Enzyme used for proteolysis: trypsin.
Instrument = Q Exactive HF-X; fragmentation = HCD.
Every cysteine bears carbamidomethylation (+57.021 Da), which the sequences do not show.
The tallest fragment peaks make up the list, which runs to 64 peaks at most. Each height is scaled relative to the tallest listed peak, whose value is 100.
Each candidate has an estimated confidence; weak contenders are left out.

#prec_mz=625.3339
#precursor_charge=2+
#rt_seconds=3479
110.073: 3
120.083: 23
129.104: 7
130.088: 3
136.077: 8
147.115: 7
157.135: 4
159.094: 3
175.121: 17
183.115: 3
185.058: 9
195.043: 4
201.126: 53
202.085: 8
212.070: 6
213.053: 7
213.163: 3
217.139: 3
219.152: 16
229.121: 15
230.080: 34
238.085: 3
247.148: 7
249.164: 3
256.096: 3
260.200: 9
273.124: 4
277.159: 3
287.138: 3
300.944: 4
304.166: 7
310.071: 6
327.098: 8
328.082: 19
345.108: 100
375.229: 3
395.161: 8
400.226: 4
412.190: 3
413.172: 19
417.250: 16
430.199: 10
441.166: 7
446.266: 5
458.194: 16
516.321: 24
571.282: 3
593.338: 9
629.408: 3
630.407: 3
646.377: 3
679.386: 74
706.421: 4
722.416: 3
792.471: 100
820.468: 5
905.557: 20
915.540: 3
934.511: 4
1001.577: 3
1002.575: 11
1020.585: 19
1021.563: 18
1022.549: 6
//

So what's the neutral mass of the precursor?
By the relation M = (m/z − 1.00728) × 2, M is 1248.653 Da.

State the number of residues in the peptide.
10 residues.

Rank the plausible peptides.
1) DNDILYVLER - high, 99%

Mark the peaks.
136.08 = Y immonium | 175.12 = y(1) | 201.13 = int DI-CO | 202.09 = a(2) | 212.07 = b(2)-H2O | 213.05 = b(2)-NH3 | 213.16 = int VL | 229.12 = int DI | 230.08 = b(2) | 249.16 = int LY-CO | 277.16 = int LY | 287.14 = y(2)-NH3 | 304.17 = y(2) | 327.10 = b(3)-H2O | 328.08 = b(3)-NH3 | 345.11 = b(3) | 400.23 = y(3)-NH3 | 417.25 = y(3) | 430.20 = a(4) | 441.17 = b(4)-NH3 | 458.19 = b(4) | 516.32 = y(4) | 571.28 = b(5) | 679.39 = y(5) | 792.47 = y(6) | 905.56 = y(7) | 1002.58 = y(8)-H2O | 1020.59 = y(8)

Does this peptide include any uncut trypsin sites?
None present.

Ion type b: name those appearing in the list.
b2, b3, b4 and b5.

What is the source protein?
Diguanylate cyclase (RAK27_11110, A0AAW9K4U4, Carnobacterium maltaromaticum), residues 198 to 207.

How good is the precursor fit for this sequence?
theoretical_mz=625.3248; error=+14.6 ppm.